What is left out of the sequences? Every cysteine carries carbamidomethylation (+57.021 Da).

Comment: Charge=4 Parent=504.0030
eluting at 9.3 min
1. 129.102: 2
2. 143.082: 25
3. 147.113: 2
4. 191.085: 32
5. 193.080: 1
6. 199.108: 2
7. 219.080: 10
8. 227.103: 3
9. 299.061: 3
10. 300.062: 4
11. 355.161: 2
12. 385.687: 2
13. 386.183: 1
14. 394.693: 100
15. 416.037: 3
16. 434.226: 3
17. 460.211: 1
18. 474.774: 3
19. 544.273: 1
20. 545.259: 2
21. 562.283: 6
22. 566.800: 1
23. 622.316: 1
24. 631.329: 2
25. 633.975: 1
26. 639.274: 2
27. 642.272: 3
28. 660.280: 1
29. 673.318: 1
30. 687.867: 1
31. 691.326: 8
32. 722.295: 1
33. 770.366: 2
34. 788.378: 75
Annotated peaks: 147.113 = y1 +K | 566.800 = y9 2+ | 631.329 = y10 2+ +E | 687.867 = y11 2+ +L | 633.975 = y16 3+ | 639.274 = b6 | 129.102 = y1-H2O | 622.316 = y10-H2O 2+
ID: IGHDSELENQEKKQETK 0.90
Mods: none
Precursor mass error: +0.9 ppm
Intensity explained: 4%
Bonds covered: 5 of 16
Organism: Mus musculus
Observed mass: 2011.983 Da
Order taken from the database: G2-E6, N9-T16

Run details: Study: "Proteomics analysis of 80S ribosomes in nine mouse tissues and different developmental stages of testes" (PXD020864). Species sampled: Mus musculus. Experimental condition: material: brain; time: adult; extract: 80S ribosome (monosome) proteins. Digestion of the proteins employed trypsin. Data were collected with HCD fragmentation on Orbitrap Fusion Lumos.